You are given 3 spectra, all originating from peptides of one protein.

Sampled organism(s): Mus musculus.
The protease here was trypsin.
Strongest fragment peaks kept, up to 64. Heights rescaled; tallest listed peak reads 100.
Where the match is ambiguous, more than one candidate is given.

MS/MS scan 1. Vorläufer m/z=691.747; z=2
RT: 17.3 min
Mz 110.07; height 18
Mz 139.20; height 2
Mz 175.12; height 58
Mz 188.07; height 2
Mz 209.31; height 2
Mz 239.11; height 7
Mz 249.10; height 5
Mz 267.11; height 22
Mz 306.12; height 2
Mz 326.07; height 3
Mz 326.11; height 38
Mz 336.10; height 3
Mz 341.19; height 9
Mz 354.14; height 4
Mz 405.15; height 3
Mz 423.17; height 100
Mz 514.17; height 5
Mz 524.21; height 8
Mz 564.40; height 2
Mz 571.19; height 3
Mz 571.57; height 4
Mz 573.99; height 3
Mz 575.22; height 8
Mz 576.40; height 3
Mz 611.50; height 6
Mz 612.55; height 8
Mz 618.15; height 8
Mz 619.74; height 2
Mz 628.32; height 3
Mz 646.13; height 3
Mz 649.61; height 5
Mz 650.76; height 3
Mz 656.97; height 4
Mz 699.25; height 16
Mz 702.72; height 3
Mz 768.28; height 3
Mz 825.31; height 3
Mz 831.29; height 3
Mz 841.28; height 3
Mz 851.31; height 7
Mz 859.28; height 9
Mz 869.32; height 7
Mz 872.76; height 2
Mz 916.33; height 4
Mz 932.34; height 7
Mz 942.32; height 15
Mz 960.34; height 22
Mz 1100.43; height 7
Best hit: HESC(cam)GQC(cam)TPC(triox)R
ID confidence: 85%
Could also be: other, 15%
Assigned peaks:
y3: 423.17
y1: 175.12
y2: 326.11
b8: 960.34
b2: 267.11
imm H: 110.07
b6: 699.25
b8-H2O: 942.32
b7: 859.28
y4: 524.21
y7-H2O: 851.31
a8: 932.34
a2: 239.11
y7: 869.32
b2-H2O: 249.10
b4: 514.17
b3: 354.14
b5: 571.19
y3-H2O: 405.15
a7: 831.29

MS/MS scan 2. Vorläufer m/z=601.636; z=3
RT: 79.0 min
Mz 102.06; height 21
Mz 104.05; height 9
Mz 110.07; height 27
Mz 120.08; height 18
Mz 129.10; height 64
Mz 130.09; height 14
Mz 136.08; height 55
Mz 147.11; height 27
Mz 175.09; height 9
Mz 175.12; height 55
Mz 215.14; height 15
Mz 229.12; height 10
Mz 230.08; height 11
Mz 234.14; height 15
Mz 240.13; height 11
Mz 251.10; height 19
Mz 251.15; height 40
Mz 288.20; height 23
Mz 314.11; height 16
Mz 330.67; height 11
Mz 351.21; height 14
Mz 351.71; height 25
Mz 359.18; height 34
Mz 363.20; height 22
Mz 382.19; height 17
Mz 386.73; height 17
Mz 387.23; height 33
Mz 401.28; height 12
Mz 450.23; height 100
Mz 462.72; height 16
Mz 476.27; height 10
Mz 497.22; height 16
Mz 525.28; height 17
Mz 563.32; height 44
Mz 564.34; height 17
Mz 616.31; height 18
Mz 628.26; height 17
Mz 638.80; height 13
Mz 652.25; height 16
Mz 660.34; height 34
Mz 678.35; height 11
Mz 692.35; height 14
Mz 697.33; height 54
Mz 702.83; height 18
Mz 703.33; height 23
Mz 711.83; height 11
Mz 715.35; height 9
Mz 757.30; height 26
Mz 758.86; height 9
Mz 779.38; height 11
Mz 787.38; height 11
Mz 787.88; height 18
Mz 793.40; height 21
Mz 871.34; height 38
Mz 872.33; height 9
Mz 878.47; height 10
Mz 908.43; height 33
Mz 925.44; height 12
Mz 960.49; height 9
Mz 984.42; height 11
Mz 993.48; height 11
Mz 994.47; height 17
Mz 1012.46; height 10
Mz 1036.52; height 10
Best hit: GDARPAEIDSLW(ox)EISK
ID confidence: 90%
Assigned peaks:
y1-H2O: 129.10
b7: 697.33
y5-H2O: 660.34
y1: 147.11
imm E: 102.06
b10-H2O: 994.47
b4-H2O: 382.19
y2: 234.14
y1-NH3: 130.09
b9: 925.44
y5: 678.35
y8: 993.48
y5-H2O++: 330.67
y7: 878.47
b10: 1012.46
y4: 476.27

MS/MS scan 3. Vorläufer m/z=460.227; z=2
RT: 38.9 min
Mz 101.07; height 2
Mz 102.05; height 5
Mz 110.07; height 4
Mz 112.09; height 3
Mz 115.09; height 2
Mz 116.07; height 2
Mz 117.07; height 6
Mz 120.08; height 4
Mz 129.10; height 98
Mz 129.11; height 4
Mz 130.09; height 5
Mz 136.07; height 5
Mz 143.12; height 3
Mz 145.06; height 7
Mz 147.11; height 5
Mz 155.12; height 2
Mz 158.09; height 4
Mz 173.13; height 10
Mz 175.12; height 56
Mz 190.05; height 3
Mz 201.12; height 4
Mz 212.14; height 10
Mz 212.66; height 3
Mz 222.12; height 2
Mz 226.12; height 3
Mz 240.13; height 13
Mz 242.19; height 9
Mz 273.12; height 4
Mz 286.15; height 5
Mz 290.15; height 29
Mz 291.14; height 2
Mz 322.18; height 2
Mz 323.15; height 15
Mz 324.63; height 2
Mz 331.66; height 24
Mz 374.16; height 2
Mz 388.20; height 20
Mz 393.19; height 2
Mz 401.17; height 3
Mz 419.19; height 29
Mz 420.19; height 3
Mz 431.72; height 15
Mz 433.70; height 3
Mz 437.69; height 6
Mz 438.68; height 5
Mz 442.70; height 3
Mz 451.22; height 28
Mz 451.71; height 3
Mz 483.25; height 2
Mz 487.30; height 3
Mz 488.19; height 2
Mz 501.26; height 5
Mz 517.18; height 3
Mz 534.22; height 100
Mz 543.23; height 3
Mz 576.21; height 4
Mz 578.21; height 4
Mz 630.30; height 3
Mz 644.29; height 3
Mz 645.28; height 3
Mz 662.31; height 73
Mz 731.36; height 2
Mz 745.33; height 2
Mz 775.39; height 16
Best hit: GSLKDEDR
ID confidence: 99%
Assigned peaks:
y4: 534.22
y5: 662.31
y1: 175.12
y3: 419.19
y2: 290.15
parent-H2O++: 451.22
y5++: 331.66
y6++: 388.20
y6: 775.39
y7++: 431.72
y5-NH3++: 323.15
b3-H2O: 240.13
int. SL-CO: 173.13
int. LK: 242.19
b2: 145.06
a2: 117.07
imm E: 102.05
b5: 501.26
y1-NH3: 158.09
y2-NH3: 273.12
imm R: 129.11
int. SL: 201.12
imm R-NH3: 112.09
parent-NH3++: 451.71
y4-NH3: 517.18
y5-NH3: 645.28
y3-H2O: 401.17
b7: 745.33

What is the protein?
NADH dehydrogenase [ubiquinone] flavoprotein 1, mitochondrial (Ndufv1, Q91YT0).

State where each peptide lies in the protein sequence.
GSLKDEDR (33-40), HESCGQCTPCR (376-386), GDARPAEIDSLWEISK (402-417).

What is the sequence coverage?
They cover 35 of 464 residues (8%).